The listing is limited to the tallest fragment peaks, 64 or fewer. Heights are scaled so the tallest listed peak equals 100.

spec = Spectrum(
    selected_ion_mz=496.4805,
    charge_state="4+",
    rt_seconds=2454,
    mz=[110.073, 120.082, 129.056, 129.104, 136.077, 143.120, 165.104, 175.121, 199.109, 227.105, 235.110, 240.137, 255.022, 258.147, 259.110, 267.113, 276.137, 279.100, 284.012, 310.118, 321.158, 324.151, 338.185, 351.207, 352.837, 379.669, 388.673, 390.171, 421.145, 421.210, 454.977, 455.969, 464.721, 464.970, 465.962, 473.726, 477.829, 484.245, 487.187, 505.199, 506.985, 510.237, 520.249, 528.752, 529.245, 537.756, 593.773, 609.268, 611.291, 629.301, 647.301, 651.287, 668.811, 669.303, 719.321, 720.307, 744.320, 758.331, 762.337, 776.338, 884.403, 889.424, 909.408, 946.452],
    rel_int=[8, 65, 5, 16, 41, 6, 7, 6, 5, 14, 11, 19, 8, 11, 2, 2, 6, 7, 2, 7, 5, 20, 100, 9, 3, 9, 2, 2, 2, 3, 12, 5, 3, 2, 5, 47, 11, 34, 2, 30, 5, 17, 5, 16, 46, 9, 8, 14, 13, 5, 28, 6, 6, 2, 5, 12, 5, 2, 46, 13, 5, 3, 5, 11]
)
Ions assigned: y2 at 338.19, Imm-F at 120.08, y8++ at 473.73, y9-NH3++ at 529.25, b6 at 762.34, Imm-Y at 136.08, b4 at 484.25, int(PEYD) at 505.20, y5++ at 324.15, b2-H2O at 240.14, y4 at 510.24, y9-H2O++ at 528.75, int(EP) at 227.11, y6 at 776.34, y10++ at 611.29, b2 at 258.15, y8 at 946.45, y6-H2O++ at 379.67, y9++ at 537.76, Imm-H at 110.07, int(YD) at 279.10, int(HGD) at 310.12, y1 at 175.12, int(FQ) at 276.14, b11++ at 668.81, b5-H2O at 629.30, b6-H2O at 744.32, b7 at 909.41, int(EP-CO) at 199.11, y2-NH3 at 321.16, y8-H2O++ at 464.72, y7 at 889.42, int(PEY) at 390.17, y6++ at 388.67, int(EH) at 267.11, y6-H2O at 758.33
Ranked matches:
1. KEPEYDFQGLEHGDYR	99%
Molecular formula: C88H123N23O30; Calculated monoisotopic mass: 1981.8806 Da; Error: +6.2 ppm; Backbone bonds with an ion: 11 of 15; Organism: Homo sapiens; Measured neutral mass: 1981.893 Da

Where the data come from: The sample was obtained from Homo sapiens. The proteins underwent trypsin digestion. Method used for fragmentation: HCD.